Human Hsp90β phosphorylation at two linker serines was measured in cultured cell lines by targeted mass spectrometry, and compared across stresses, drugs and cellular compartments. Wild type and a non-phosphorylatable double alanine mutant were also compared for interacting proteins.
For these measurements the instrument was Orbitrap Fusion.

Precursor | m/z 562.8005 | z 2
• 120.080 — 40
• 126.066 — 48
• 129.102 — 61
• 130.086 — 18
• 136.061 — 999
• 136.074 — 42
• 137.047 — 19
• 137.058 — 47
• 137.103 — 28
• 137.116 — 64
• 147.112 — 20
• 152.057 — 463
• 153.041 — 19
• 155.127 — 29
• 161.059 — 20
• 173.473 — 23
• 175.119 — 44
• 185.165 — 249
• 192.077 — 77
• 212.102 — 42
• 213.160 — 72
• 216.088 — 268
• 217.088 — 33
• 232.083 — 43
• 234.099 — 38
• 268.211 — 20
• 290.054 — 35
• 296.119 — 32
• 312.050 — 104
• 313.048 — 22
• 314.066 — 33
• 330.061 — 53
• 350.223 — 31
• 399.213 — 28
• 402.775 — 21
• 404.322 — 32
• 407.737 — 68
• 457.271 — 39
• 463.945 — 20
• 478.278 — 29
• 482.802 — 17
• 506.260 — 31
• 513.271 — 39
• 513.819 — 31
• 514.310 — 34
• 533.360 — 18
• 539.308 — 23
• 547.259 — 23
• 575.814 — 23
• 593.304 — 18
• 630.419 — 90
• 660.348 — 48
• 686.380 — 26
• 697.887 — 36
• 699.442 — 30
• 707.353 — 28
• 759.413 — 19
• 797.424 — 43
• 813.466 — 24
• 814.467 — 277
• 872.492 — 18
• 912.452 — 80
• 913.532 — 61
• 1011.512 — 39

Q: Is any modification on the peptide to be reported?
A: Modified: yes (phosphorylation on S4, a heavy SILAC label on K7 and a heavy SILAC label on K9).

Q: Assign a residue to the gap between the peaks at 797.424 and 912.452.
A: A gap of 115.028 fits aspartate (D), residue mass 115.027.

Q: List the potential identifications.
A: IVDS[+79.9663]PEK[+8.0142]LK[+8.0142] (0.99)

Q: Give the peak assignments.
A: 155.127 y1, 268.211 y2, 404.322 y3, 533.360 y4, 630.419 y5, 797.424 y6, 399.213 y6^2, 912.452 y7, 1011.512 y8, 506.260 y8^2, 213.160 b2, 137.116 y1-H2O, 699.442 y6-H3PO4, 350.223 y6-H3PO4^2, 814.467 y7-H3PO4, 407.737 y7-H3PO4^2, 913.532 y8-H3PO4, 457.271 y8-H3PO4^2, 759.413 b7-H3PO4, 872.492 b8-H3PO4, 185.165 a2, 513.819 prec-H3PO4^2

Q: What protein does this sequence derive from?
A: Kinetochore protein Nuf2 (NUF2, Q9BZD4), residues 244 to 252.

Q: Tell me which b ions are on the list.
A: b2.